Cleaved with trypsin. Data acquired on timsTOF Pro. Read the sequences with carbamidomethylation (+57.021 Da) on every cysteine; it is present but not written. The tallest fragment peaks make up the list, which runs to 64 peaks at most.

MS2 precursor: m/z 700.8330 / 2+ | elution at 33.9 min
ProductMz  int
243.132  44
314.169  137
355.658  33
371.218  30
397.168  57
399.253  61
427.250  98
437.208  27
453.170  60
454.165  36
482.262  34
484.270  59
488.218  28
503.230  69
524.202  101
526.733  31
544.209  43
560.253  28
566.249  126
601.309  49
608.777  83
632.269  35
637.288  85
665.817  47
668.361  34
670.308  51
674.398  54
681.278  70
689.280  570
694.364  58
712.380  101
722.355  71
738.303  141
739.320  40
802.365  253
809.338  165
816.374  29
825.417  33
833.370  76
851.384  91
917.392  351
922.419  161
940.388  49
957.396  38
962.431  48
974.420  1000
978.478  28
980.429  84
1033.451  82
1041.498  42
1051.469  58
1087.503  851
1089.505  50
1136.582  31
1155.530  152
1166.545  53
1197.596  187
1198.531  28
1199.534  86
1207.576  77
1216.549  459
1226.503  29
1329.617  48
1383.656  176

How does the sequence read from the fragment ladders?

Taking the precursor at m/z 700.8330 with its charge of 2+, we get a neutral mass of 1399.651 Da.

From the C-terminus, the y series, with water plus one proton (19.018) as its origin:
y(n) 503.230: +484.212 = a gap (residues unknown)
y(n) 632.269: +129.039 = E
y(n) 689.280: +57.011 = G
y(n) 802.365: +113.085 = L/I
y(n) 917.392: +115.027 = D
y(n) 974.420: +57.028 = G
y(n) 1087.503: +113.083 = L/I
y(n) 1216.549: +129.046 = E
y(n) 1329.617: +113.068 = L/I
From the last y ion to the intact peptide (MH+): 71.04 = A

Here is the b series, read from the N-terminus and starting from a proton (1.007):
b(n) 314.169: +313.162 = a gap (residues unknown)
b(n) 427.250: +113.081 = L/I
b(n) 484.270: +57.020 = G
b(n) 712.380: +228.110 = possibly D + L/I, or E + V, or M + P

From these steps alone: ALELGDLGE<484.212>. Any L could be I.

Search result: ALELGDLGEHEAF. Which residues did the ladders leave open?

Gap 484.212 -> HEAF (484.207)
Peptide mass: 1399.662 Da (calculated).

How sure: 99%
Peak assignments: int. LE = 243.132, b3 = 314.169, b4 = 427.250, int. LGEH = 437.208, int. GEHE = 453.170, b5 = 484.270, y4 = 503.230, y11++ = 608.777, y5 = 632.269, y6 = 689.280, b7-H2O = 694.364, b7 = 712.380, y7 = 802.365, y8 = 917.392, y9 = 974.420, y10 = 1087.503, y11-H2O = 1198.531, y11 = 1216.549, y12 = 1329.617